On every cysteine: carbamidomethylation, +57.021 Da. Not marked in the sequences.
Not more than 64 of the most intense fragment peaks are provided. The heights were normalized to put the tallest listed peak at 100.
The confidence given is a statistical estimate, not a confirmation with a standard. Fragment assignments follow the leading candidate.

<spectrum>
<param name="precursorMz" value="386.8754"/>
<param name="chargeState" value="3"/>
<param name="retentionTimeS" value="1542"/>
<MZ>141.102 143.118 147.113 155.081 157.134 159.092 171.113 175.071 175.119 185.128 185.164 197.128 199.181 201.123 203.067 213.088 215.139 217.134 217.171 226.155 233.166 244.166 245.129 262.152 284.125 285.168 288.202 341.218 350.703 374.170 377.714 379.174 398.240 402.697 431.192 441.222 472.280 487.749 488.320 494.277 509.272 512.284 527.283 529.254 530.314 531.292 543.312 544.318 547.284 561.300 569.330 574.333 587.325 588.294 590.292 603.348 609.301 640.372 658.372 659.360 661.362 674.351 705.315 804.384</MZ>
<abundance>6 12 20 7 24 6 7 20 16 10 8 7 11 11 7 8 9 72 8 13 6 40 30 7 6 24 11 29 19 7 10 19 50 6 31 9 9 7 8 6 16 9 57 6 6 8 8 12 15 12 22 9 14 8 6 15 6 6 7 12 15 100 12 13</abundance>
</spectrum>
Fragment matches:
- 147.113: y1 +K
- 590.292: y5
- 705.315: y6 +D
- 804.384: y7 +V
- 402.697: y7++
- 487.749: y9++ +AV
- 185.128: b2 +AI
- 569.330: b6
- 157.134: a2
Best hit: AIAVVDGDRDK
Reliability: 90%
Other contenders: -
Modified residues: none | Theoretical neutral mass: 1157.6041 Da | Precursor mass error: +0.3 ppm | Explained intensity: 12% | Bonds covered: 5 of 10 | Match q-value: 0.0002 | From protein: DNA-directed RNA polymerase II subunit GRINL1A (POLR2M, Q17QE3) | Residues: 88-98 | Taxon: Bos taurus | Order not fixed by the main ion series: A1-I2, A3-V4, G7-D10

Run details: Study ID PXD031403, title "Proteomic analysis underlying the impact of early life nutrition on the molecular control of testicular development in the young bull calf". The sample analysed here came from Bos taurus. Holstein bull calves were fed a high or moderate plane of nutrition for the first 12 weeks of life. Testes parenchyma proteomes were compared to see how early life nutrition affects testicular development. Recorded for this sample: material: testes parenchyma. Digestion was done with trypsin. Instrument: Q Exactive (fragmentation by HCD).